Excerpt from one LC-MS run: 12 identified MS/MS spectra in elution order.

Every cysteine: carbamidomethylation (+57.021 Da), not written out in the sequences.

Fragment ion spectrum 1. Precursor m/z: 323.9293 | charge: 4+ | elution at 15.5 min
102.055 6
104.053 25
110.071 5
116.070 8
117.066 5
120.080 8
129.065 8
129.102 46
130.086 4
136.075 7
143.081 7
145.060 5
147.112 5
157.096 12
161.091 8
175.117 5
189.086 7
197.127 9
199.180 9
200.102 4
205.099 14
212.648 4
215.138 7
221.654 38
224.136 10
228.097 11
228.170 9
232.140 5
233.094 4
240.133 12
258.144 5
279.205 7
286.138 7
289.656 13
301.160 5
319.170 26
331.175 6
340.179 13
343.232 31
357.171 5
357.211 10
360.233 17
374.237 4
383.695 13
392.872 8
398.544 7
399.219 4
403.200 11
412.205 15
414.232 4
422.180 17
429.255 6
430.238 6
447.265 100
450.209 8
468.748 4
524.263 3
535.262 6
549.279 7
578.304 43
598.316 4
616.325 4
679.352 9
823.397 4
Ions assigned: imm E = 102.055, imm M = 104.053, int GS-28 = 117.066, y1-18 = 129.102, y1-17 = 130.086, int GS = 145.060, y1 = 147.112, int ST-28 = 161.091, int ST = 189.086, int TM-28 = 205.099, y4(2+) = 224.136, b2 = 228.170, int TM = 233.094, int KE-18 = 240.133, int KE = 258.144, y5(2+) = 289.656, int SGR = 301.160, y6-18(2+) = 331.175, y6(2+) = 340.179, b3 = 357.211, y3 = 360.233, y7(2+) = 383.695, y11(3+) = 398.544, y8-18(2+) = 403.200, y8(2+) = 412.205, y4-18 = 429.255, y4-17 = 430.238, y4 = 447.265, y9(2+) = 468.748, y10-18(2+) = 524.263, y5 = 578.304, y6 = 679.352, y8 = 823.397
Best match: VKEIGSTMSGRK [near certain, 99%]
Modifications: none
Mass error: -2.9 ppm
Matched intensity: 61%
Organism: Homo sapiens
Measured neutral mass: 1291.688 Da
Order not shown by the fragments: G10-R11

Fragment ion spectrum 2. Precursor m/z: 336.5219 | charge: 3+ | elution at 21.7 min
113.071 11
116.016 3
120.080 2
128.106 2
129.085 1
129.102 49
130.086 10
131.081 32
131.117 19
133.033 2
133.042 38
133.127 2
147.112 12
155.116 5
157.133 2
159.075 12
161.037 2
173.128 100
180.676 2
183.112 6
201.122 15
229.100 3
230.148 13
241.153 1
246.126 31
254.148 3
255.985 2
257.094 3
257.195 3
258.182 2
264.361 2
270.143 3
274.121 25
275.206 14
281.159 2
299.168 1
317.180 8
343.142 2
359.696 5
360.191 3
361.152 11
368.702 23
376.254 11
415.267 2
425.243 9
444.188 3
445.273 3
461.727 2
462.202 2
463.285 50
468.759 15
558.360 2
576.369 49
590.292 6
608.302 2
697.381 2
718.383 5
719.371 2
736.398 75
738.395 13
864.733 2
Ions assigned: y1-18 = 129.102, y1-17 = 130.086, a2 = 131.081, imm C(cam) = 133.042, y1 = 147.112, b2 = 159.075, int SL-28 = 173.128, int SL-18 = 183.112, int SL = 201.122, int TK = 230.148, int LC-28 = 246.126, b3-18 = 254.148, y2-18 = 257.195, y2-17 = 258.182, int LC = 274.121, y2 = 275.206, int STK-18 = 299.168, int STK = 317.180, int SLC-18 = 343.142, y6-18(2+) = 359.696, y6-17(2+) = 360.191, int SLC = 361.152, y6(2+) = 368.702, y3 = 376.254, y7(2+) = 425.243, y4-18 = 445.273, int CIST = 462.202, y4 = 463.285, y8(2+) = 468.759, y5-18 = 558.360, y5 = 576.369, y6-18 = 718.383, y6-17 = 719.371, y6 = 736.398
Best match: ASLCISTKK [near certain, 99%]
Modifications: only the fixed ones
Mass error: -4.2 ppm
Matched intensity: 87%
Organism: Homo sapiens
Measured neutral mass: 1006.544 Da
Order not shown by the fragments: none

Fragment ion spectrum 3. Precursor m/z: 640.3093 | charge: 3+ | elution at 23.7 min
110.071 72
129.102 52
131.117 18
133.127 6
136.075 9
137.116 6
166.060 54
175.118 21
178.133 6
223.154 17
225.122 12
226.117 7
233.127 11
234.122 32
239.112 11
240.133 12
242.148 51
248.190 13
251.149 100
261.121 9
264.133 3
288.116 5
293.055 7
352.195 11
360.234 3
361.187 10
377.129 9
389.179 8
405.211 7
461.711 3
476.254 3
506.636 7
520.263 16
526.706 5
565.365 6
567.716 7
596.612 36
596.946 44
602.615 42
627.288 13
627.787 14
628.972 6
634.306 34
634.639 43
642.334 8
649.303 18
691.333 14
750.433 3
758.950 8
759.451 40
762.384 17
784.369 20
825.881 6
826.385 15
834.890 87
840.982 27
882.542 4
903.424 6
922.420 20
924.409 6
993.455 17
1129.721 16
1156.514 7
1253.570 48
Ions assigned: imm H = 110.071, imm Y = 136.075, y1 = 175.118, a2 = 223.154, int PY-28 = 233.127, int HT = 239.112, b2 = 251.149, int PY = 261.121, int TGE = 288.116, b3 = 352.195, y3 = 360.234, y7(2+) = 461.711, y4 = 520.263, y15(3+) = 602.615, y10(2+) = 627.288, y10(2+)+i = 627.787, parent-18(3+) = 634.306, parent-17(3+) = 634.639, y5 = 649.303, y11(2+) = 691.333, y6 = 762.384, y13(2+) = 784.369, y14-18(2+) = 825.881, y14-17(2+) = 826.385, y14(2+) = 834.890, y15(2+) = 903.424, y7 = 922.420, y8 = 993.455, y9 = 1156.514, y10 = 1253.570
Best match: IHTGEKPYACLECGKR [near certain, 99%]
Modifications: only the fixed ones
Mass error: -6.7 ppm
Matched intensity: 57%
Organism: Homo sapiens
Measured neutral mass: 1917.906 Da
Order not shown by the fragments: G4-E5, G14-K15

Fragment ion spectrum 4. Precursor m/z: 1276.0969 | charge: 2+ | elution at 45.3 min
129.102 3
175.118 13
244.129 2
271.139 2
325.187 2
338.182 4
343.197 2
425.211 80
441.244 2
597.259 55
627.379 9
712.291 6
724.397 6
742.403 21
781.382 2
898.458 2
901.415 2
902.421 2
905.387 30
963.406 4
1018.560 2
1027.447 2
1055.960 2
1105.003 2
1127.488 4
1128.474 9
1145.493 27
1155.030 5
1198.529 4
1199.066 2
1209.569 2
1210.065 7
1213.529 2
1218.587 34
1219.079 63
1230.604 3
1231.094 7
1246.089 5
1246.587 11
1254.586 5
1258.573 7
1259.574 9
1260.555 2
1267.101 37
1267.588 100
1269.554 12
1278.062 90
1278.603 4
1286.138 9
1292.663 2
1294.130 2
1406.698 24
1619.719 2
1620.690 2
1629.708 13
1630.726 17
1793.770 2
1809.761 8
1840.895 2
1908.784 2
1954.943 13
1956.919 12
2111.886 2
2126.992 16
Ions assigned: y1 = 175.118, b2 = 244.129, b3-18 = 325.187, y2 = 338.182, b3 = 343.197, y3 = 425.211, y5 = 597.259, b6 = 627.379, y6 = 712.291, b7-18 = 724.397, b7 = 742.403, y14(2+) = 905.387, b9 = 1018.560, y18(2+) = 1105.003, y9-18 = 1127.488, y9-17 = 1128.474, y9 = 1145.493, y20-18(2+) = 1209.569, y20-17(2+) = 1210.065, y20(2+) = 1218.587, y20(2+)+i = 1219.079, parent-18(2+) = 1267.101, parent-17(2+) = 1267.588, b12 = 1406.698, y13-17 = 1629.708, y14 = 1809.761, b16 = 1954.943, b18 = 2126.992
Best match: DKVVGKDYLLCDYNRDGDSYR [near certain, 99%]
Modifications: only the fixed ones
Mass error: -0.6 ppm
Matched intensity: 71%
Organism: Homo sapiens
Measured neutral mass: 2550.179 Da
Order not shown by the fragments: V4-K6, Y8-L9, L10-D12, Y13-R15, G17-D18

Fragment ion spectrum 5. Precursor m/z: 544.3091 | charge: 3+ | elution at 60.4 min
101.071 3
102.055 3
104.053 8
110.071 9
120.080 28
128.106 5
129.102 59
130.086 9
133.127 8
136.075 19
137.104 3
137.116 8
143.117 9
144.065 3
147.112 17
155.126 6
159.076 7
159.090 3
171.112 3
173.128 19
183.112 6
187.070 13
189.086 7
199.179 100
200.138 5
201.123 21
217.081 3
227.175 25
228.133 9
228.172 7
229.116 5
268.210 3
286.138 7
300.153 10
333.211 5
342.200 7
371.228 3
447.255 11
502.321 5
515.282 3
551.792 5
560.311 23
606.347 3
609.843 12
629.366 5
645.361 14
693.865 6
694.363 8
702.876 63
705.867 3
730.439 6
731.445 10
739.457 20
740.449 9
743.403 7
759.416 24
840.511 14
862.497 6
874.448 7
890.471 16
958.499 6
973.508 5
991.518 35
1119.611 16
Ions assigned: y1-18 = 129.102, y1-17 = 130.086, int AV-28 = 143.117, y1 = 147.112, int DA-28 = 159.076, int AV = 171.112, int DA = 187.070, a2 = 199.179, int IN-28 = 200.138, int LD-28 = 201.123, b2 = 227.175, int IN = 228.133, int LD = 229.116, int DAV = 286.138, int LDA = 300.153, y3 = 333.211, b3 = 342.200, b7(2+) = 371.228, y4 = 447.255, y10-17(2+) = 551.792, y10(2+) = 560.311, y11(2+) = 609.843, y12(2+) = 645.361, y13-18(2+) = 693.865, y13-17(2+) = 694.363, y13(2+) = 702.876, y7 = 730.439, y14(2+) = 759.416, y8 = 890.471, b9 = 958.499, y9-18 = 973.508, y9 = 991.518, y10 = 1119.611
Best match: LLDAVKTCGLINSVK [near certain, 99%]
Modifications: only the fixed ones
Mass error: -4.2 ppm
Matched intensity: 70%
Organism: Homo sapiens
Measured neutral mass: 1629.905 Da
Order not shown by the fragments: S13-V14

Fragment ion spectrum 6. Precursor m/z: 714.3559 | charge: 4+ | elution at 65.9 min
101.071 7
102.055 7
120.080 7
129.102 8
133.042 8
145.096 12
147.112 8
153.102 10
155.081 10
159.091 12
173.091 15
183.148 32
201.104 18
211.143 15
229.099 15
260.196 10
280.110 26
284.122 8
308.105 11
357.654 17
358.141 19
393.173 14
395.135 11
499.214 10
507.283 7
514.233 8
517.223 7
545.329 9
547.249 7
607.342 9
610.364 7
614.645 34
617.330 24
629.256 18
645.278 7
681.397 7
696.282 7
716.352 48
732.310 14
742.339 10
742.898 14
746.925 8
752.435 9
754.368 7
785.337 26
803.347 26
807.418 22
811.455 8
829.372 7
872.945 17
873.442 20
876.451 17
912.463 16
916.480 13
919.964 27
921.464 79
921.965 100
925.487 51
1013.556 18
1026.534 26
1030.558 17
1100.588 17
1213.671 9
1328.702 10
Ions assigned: imm Q = 101.071, imm E = 102.055, y1-18 = 129.102, a2 = 145.096, y1 = 147.112, b2-18 = 155.081, b2 = 173.091, int PL-28 = 183.148, int PM-28 = 201.104, int PL = 211.143, int PM = 229.099, y2 = 260.196, b3-18 = 284.122, int PME = 358.141, b6-18 = 499.214, y9(2+) = 507.283, int PMEGV = 514.233, b6 = 517.223, y5 = 545.329, y11(2+) = 607.342, y17(3+) = 614.645, int PMEGVD = 629.256, b7 = 645.278, b8 = 732.310, y14(2+) = 742.898, b9-18 = 785.337, b9 = 803.347, y15(2+) = 807.418, y16(2+) = 872.945, y16(2+)+i = 873.442, y17-18(2+) = 912.463, y17(2+) = 921.464, y17(2+)+i = 921.965, y9 = 1013.556, y19(2+) = 1026.534, y10 = 1100.588, y11 = 1213.671, y12 = 1328.702
Best match: ATESGAQSAPLPMEGVDISPKQDEGVLK [near certain, 99%]
Modifications: none
Mass error: -4.2 ppm
Matched intensity: 64%
Organism: Homo sapiens
Measured neutral mass: 2853.394 Da
Order not shown by the fragments: A1-T2, E3-A6, P10-L11, G15-V16, P20-D23, E24-V26

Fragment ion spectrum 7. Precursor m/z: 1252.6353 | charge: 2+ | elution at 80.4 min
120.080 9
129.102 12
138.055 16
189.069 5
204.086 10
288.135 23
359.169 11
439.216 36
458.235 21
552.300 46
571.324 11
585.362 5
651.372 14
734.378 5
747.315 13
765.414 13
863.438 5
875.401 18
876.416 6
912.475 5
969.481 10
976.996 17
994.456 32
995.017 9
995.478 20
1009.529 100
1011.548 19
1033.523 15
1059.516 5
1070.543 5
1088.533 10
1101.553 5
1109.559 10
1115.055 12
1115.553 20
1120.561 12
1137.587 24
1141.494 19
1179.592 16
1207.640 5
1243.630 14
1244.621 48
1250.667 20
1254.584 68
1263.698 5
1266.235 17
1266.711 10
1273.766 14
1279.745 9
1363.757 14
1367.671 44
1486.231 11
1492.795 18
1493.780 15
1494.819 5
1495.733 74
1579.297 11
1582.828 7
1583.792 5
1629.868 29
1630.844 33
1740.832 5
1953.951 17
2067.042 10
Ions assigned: imm F = 120.080, y1-18 = 129.102, b2 = 189.069, b3 = 288.135, int PFN = 359.169, y3 = 439.216, int PFNV = 458.235, y4 = 552.300, int PFNVL = 571.324, y5 = 651.372, int PFNVLY = 734.378, b7 = 747.315, y6 = 765.414, b8 = 875.401, y7 = 912.475, b17(2+) = 976.996, b9-18 = 994.456, y16(2+) = 995.017, y8 = 1009.529, b18(2+) = 1033.523, y17(2+) = 1059.516, b19(2+) = 1115.055, b19(2+)+i = 1115.553, y9-17 = 1120.561, y9 = 1137.587, b10 = 1141.494, b20(2+) = 1179.592, parent-18(2+) = 1243.630, y10 = 1250.667, b11 = 1254.584, y11 = 1363.757, b12 = 1367.671, y12 = 1492.795, b13 = 1495.733, y13 = 1629.868
Best match: MGVVECAKHELLQPFNVLYEK [near certain, 99%]
Modifications: only the fixed ones
Mass error: -1.7 ppm
Matched intensity: 70%
Organism: Homo sapiens
Measured neutral mass: 2503.256 Da
Order not shown by the fragments: M1-G2, C6-A7

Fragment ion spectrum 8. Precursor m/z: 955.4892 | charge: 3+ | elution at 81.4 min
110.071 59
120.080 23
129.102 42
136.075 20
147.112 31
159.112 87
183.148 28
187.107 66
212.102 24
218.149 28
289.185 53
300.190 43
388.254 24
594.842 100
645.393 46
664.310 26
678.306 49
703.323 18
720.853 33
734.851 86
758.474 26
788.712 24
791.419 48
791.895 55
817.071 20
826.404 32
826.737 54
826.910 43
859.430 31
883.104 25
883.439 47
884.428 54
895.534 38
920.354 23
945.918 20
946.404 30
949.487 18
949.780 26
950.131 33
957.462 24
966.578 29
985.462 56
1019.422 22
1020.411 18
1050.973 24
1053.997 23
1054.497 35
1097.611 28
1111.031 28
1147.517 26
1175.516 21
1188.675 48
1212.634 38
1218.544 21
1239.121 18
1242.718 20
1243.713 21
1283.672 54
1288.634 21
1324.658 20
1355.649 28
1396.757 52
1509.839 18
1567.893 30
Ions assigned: imm H = 110.071, y1-18 = 129.102, y1 = 147.112, y2 = 218.149, y3 = 289.185, y4 = 388.254, y7 = 645.393, b11(2+) = 678.306, b12(2+) = 734.851, y8 = 758.474, b14(2+) = 826.910, b15(2+) = 884.428, y9 = 895.534, b7 = 920.354, parent-18(3+) = 949.487, y10 = 966.578, b17(2+) = 985.462, b8 = 1019.422, b18(2+) = 1053.997, b18(2+)+i = 1054.497, y11 = 1097.611, b9 = 1147.517, y12 = 1212.634, b10 = 1218.544, y13 = 1283.672, b23(2+) = 1288.634, y14 = 1396.757, y15 = 1509.839
Best match: MREVCDEVKAHLLADMAHISGLVAAK [near certain, 99%]
Modifications: only the fixed ones
Mass error: -1.7 ppm
Matched intensity: 46%
Organism: Homo sapiens
Measured neutral mass: 2863.446 Da
Order not shown by the fragments: M1-E7, S20-L22

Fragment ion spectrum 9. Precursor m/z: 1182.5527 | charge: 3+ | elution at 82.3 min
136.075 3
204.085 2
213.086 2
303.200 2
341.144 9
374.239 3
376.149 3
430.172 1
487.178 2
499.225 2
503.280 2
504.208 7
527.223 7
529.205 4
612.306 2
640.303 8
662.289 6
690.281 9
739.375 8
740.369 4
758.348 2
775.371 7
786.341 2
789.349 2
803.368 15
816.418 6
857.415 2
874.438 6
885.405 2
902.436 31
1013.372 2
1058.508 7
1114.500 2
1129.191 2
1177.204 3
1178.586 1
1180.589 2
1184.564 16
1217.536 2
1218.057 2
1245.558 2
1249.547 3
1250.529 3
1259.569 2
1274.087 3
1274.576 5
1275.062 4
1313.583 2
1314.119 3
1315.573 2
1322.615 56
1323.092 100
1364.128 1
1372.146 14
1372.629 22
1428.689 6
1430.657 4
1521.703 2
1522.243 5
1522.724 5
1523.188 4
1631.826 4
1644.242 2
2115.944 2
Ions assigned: imm Y = 136.075, int PD = 213.086, y3 = 303.200, int PDQ = 341.144, y4 = 374.239, b3 = 376.149, int DQW = 430.172, b4-17 = 487.178, y5 = 503.280, b4 = 504.208, int PDQW = 527.223, int PGGGME = 529.205, int PDQWI = 640.303, a5 = 662.289, b5 = 690.281, y14(2+) = 739.375, a6 = 775.371, b6-17 = 786.341, b6 = 803.368, y16(2+) = 816.418, a7 = 874.438, b7-17 = 885.405, b7 = 902.436, y20(2+) = 1058.508, y21-17(2+) = 1114.500, y24(2+) = 1245.558, y25(2+) = 1274.087, y26-18(2+) = 1313.583, y26-17(2+) = 1314.119, y26(2+) = 1322.615, y27(2+) = 1372.146, y28(2+) = 1428.689, b13 = 1430.657, y29(2+) = 1521.703, y16 = 1631.826
Best match: YPDQWIVPGGGMEPEEEPGGAAVREVYEEAGVK [very likely, 90%]
Modifications: none
Mass error: -2.6 ppm
Matched intensity: 55%
Measured neutral mass: 3544.636 Da
Order not shown by the fragments: Y1-D3, G10-E13, P14-E17, P18-G19, G20-E28, G31-K33

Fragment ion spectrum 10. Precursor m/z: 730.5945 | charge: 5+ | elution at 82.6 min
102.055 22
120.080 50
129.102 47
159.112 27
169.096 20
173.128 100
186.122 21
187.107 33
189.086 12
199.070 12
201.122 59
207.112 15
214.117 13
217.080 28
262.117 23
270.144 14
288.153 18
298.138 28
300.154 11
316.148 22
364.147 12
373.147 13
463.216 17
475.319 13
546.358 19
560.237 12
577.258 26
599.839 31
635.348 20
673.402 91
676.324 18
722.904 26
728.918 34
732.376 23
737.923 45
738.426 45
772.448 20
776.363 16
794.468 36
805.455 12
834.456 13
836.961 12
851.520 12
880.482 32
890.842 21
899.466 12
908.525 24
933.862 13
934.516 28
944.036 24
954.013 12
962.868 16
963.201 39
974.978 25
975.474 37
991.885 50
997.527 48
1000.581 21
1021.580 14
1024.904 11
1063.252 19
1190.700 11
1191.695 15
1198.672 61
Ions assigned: imm E = 102.055, imm F = 120.080, y1-18 = 129.102, y4(3+) = 159.112, b2-18 = 169.096, int SL-28 = 173.128, int NV-28 = 186.122, b2 = 187.107, int TS = 189.086, int SE-18 = 199.070, int SL = 201.122, int NV = 214.117, int SE = 217.080, int FN = 262.117, a3 = 288.153, b3-18 = 298.138, int LAD = 300.154, b3 = 316.148, int SEF = 364.147, b4 = 463.216, y4 = 475.319, y5 = 546.358, b5-17 = 560.237, b5 = 577.258, y13(2+) = 673.402, b6 = 676.324, y14-18(2+) = 728.918, y14(2+) = 737.923, y14(2+)+i = 738.426, y15(2+) = 794.468, y26(3+) = 890.842, y17(2+) = 908.525, y27(3+) = 933.862, y18(2+) = 944.036, y28(3+) = 962.868, y28(3+)+i = 963.201, b19(2+) = 974.978, b19(2+)+i = 975.474, y29(3+) = 991.885, y19(2+) = 1000.581, y10 = 1021.580, y30(3+) = 1024.904
Best match: VSEFNVSSEGSGEKLVLADLLEPVKTSSSLATVKK [near certain, 99%]
Modifications: none
Mass error: -4.1 ppm
Matched intensity: 72%
Organism: Homo sapiens
Measured neutral mass: 3647.936 Da
Order not shown by the fragments: V1-S2, G10-V16, P23-K25, T26-L30, T32-K35

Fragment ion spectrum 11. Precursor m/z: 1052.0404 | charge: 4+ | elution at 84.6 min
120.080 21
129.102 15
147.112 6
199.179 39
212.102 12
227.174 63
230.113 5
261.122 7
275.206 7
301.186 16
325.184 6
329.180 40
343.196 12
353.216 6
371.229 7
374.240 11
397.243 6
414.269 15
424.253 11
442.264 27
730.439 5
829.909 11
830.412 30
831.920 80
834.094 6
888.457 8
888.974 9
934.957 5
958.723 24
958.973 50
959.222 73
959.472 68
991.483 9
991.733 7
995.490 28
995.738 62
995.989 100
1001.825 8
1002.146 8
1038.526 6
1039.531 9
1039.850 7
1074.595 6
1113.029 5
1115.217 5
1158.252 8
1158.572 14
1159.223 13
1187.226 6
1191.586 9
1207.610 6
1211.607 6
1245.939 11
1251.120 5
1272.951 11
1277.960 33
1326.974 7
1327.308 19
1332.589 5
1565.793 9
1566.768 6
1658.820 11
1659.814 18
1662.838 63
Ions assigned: imm F = 120.080, y1-18 = 129.102, y1 = 147.112, a2 = 199.179, b2 = 227.174, y2 = 275.206, y9(3+) = 325.184, b3 = 374.240, y7 = 730.439, y23(3+) = 834.094, y34(4+) = 958.723, y34(4+)+i = 958.973, y34(4+)+2i = 959.222, y34(4+)+3i = 959.472, y35(4+) = 995.490, y35(4+)+i = 995.738, y35(4+)+2i = 995.989, y10 = 1074.595, y30(3+) = 1115.217, y31(3+) = 1158.252, b30(3+) = 1159.223, y34(3+) = 1277.960, y35(3+) = 1326.974, y35(3+)+i = 1327.308
Best match: LIFPYVELDLHSYDLGIENRDATNDQVTKDAAEAIKK [very likely, 90%]
Modifications: none
Mass error: -0.1 ppm
Matched intensity: 55%
Organism: Homo sapiens
Measured neutral mass: 4204.132 Da
Order not shown by the fragments: P4-V6, L8-D14, L15-V27, K29-D30, A31-I35

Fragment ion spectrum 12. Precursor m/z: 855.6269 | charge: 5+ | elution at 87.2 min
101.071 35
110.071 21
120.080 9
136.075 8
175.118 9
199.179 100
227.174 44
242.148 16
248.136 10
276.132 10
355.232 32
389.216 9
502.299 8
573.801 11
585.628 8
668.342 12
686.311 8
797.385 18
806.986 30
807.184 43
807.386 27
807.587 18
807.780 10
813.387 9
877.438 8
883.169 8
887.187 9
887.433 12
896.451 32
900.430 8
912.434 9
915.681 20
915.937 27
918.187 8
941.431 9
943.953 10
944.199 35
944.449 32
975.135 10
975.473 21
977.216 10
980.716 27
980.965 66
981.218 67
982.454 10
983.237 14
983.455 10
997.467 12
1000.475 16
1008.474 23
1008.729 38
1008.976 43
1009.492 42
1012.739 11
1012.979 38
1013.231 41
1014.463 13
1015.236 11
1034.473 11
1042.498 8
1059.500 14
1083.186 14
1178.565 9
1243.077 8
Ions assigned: imm Q = 101.071, imm H = 110.071, imm F = 120.080, imm Y = 136.075, y1 = 175.118, a2 = 199.179, b2 = 227.174, int AVA = 242.148, y4-18(2+) = 276.132, b3 = 355.232, int LQF = 389.216, b4 = 502.299, y9(2+) = 573.801, y5 = 668.342, y6 = 797.385, y13(2+) = 813.387, y14(2+) = 877.438, y7 = 896.451, y24(3+) = 975.135, y24(3+)+i = 975.473, y16(2+) = 1000.475
Best match: LLQFLDQAVAHDPQTLEQNIMDKNYMAHLVEVQHER [very likely, 90%]
Modifications: none
Mass error: -1.6 ppm
Matched intensity: 33%
Organism: Homo sapiens
Measured neutral mass: 4273.098 Da
Order not shown by the fragments: L5-D12, P13-I20, M21-D22, N24-A27, H28-L29, V32-E35

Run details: Species: Homo sapiens. Experimental condition: extract: whole proteome; method: triplex SILAC (light/medium/heavy), basic reversed-phase fractionation, Q Exactive; silac mix: light lenalidomide 1 uM, medium lenalidomide 10 uM, heavy DMSO; fraction: 23. Cleavage enzyme: trypsin. Fragmentation: HCD.